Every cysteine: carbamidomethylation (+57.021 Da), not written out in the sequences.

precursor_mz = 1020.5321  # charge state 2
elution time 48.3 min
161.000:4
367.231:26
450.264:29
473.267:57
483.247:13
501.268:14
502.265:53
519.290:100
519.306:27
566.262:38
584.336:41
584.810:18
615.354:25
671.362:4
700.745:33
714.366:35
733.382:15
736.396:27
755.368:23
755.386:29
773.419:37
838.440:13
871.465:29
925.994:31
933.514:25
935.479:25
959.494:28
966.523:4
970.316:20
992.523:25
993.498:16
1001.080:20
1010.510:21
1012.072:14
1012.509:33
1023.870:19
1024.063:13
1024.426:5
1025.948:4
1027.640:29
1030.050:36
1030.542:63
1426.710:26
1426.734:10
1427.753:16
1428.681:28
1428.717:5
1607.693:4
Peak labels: {"519.290": "y(4)", "733.382": "y(6)", "933.514": "y(8)", "1030.542": "y(9)", "1426.734": "y(13)", "501.268": "b(5)", "671.362": "b(7)", "1010.510": "b(10)", "502.265": "y(4)-NH3", "925.994": "y(17)-NH3++", "483.247": "b(5)-H2O", "755.386": "b(8)-NH3", "992.523": "b(10)-H2O", "993.498": "b(10)-NH3", "473.267": "a(5)"}
Possible peptides:
* TAQSIIGTTHPSIVDCVLK - 90%
PTMs: only the fixed ones
Theoretical neutral mass: 2039.0721 Da
Error: -11.0 ppm
Intensity explained: 39%
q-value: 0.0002
Observed mass: 2039.050 Da
Residues the ladder does not order: T1-I5, T8-H10, S12-I13, V14-D15, C16-K19

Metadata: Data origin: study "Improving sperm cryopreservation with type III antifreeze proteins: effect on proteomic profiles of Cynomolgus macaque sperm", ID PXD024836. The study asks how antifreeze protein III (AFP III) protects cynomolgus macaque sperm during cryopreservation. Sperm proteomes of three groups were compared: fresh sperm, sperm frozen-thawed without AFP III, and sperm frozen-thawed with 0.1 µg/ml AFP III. Recorded for this sample: organism: Macaca fascicularis; material: sperm. Enzyme used for proteolysis: trypsin. The instrument used was timsTOF Pro.